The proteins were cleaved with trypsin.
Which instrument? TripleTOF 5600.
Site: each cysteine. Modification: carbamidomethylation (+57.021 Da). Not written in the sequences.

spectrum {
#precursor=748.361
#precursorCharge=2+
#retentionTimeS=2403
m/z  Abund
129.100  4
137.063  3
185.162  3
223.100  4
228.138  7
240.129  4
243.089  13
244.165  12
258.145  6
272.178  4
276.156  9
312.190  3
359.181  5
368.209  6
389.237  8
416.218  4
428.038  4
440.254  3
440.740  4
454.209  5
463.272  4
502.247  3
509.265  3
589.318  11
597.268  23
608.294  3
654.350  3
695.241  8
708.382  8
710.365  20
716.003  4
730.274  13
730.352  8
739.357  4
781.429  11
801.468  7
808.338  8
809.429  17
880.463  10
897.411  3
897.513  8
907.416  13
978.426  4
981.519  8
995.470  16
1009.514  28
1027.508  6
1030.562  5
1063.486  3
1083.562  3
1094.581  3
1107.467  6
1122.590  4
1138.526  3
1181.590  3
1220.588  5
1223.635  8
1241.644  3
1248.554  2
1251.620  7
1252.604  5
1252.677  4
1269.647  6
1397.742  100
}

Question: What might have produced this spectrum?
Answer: RAAS(ph)NDLVAELEK
Conf.: high

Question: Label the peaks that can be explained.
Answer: y2-H2O (258.145), y2 (276.156), b4-H3PO4 (368.209), y3 (389.237), b9-H3PO4++ (440.740), b8++ (454.209), y5 (589.318), b6-H3PO4 (597.268), b6 (695.241), b7-H3PO4 (710.365), prec-H2O++ (739.357), y7 (801.468), b7 (808.338), b8-H3PO4 (809.429), b9-H3PO4 (880.463), b8 (907.416), b9 (978.426), b10-H3PO4 (1009.514), y9 (1030.562), b10 (1107.467), b11-H3PO4 (1122.590), b11 (1220.588), y12-H3PO4 (1241.644), b12-H3PO4 (1251.620)

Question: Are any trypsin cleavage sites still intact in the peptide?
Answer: It contains 1, located after R1.

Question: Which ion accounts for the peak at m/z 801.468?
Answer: For m/z 801.468, the assignment is y7: the last 7 residues (LVAELEK), charge 1+.